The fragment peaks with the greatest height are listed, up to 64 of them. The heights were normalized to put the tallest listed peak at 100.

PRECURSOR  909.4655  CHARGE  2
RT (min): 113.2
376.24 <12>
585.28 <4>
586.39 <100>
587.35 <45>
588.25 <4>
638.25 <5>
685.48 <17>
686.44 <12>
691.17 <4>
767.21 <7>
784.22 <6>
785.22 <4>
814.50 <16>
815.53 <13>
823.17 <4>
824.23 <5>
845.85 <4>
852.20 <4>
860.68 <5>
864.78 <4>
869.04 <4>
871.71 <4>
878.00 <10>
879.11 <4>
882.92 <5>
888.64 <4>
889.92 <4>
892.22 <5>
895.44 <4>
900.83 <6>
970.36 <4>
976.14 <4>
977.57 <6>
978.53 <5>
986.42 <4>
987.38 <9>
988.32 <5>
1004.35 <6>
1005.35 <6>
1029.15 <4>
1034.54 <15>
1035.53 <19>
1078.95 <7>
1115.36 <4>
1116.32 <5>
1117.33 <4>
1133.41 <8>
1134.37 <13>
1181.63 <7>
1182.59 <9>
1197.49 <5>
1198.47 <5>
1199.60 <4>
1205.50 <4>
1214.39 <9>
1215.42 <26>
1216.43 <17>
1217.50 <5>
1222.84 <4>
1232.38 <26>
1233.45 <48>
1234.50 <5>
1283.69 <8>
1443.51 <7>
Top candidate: YNEETFGYEVPIK(+229.16)
Estimated confidence: probable, 90%
Other possibilities: nothing close
Chemical formula: C82[13C]4H125N16[15N]O26
Calculated mass: 1816.9086 Da
Mass error: +4.3 ppm
Bonds covered: 7 of 12
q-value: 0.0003
Protein match: Malectin (MLEC, Q14165)
Protein positions: 104-116
Taxon: Homo sapiens
Observed mass: 1816.916 Da
Order not shown by the fragments: Y1-T5, P11-I12
Peaks accounted for: 376.24 = y1, 586.39 = y3, 587.35 = y3 isotope, 685.48 = y4, 767.21 = b6-NH3, 784.22 = b6, 814.50 = y5, 824.23 = b7-NH3, 977.57 = y6, 986.42 = b8-H2O, 987.38 = b8-NH3, 988.32 = b8-NH3 isotope, 1004.35 = b8, 1034.54 = y7, 1115.36 = b9-H2O, 1116.32 = b9-NH3, 1117.33 = b9-NH3 isotope, 1133.41 = b9, 1181.63 = y8, 1214.39 = b10-H2O, 1215.42 = b10-NH3, 1216.43 = b10-NH3 isotope, 1232.38 = b10

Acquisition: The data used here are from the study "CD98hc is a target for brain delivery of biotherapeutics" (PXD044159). Organism: Homo sapiens. Protease for the digest: trypsin. Peptides were fragmented with CID and the spectra were recorded on Orbitrap Fusion. Fragment m/z values are accurate only to about 0.5.